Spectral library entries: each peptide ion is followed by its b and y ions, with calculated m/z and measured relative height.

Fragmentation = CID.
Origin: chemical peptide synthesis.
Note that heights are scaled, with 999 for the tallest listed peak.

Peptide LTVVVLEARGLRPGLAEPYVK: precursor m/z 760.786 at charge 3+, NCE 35
246.1812 20 y2+
409.2445 10 y3+
413.2758 10 b4+
506.2973 180 y4+
512.3442 20 b5+
565.3218 20 y10++
576.3610 20 b11++
621.8639 20 y11++
625.4283 30 b6+
635.3399 10 y5+
650.3746 50 y12++
654.4115 80 b12++
702.9379 20 b13++
706.3770 50 y6+
728.4252 110 y13++
731.4487 40 b14++
754.4709 30 b7+
787.9907 20 b15++
819.4611 30 y7+
823.5092 70 b16++
825.5081 10 b8+
828.4650 20 y15++
876.4825 60 y8+
885.0071 30 y16++
888.0305 999 b17++
934.5413 60 y17++
936.5569 80 b18++
973.5353 70 y9+
981.6091 30 b9+
984.0754 130 y18++
1018.0886 739 b19++
1033.6096 150 y19++
1038.6306 10 b10+
1067.6228 579 b20++
1084.1335 40 y20++
1151.7147 10 b11+

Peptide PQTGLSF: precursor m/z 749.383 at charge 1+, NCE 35
226.1186 140 b2+
253.1183 80 y2+
327.1663 170 b3+
366.2024 60 y3+
384.1878 100 b4+
497.2718 490 b5+
524.2715 360 y5+
584.3038 999 b6+
652.3301 50 y6+

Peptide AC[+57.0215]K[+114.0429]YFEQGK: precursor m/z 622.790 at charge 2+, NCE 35
204.1343 120 y2+
232.0750 100 b2+
304.6556 10 y5++
332.1928 180 y3+
457.1973 40 b6++
461.2354 280 y4+
474.2129 400 b3+
507.2562 450 y7++
521.2266 30 b7++
549.7373 20 b8++
587.2715 440 y8++
608.3038 490 y5+
637.2762 140 b4+
771.3672 999 y6+
784.3447 200 b5+
913.3873 210 b6+
1013.5051 549 y7+
1041.4458 180 b7+
1098.4673 100 b8+

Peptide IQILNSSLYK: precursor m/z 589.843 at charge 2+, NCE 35
242.1499 420 b2+
299.1658 10 y5++
310.1761 50 y2+
355.2340 210 b3+
356.1872 30 y6++
423.2602 30 y3+
468.3181 70 b4+
469.2713 30 y8++
510.2922 50 y4+
533.3006 100 y9++
597.3243 60 y5+
669.3930 20 b6+
711.3672 240 y6+
824.4512 450 y7+
869.5091 20 b8+
937.5353 999 y8+
1032.5724 20 b9+
1065.5939 20 y9+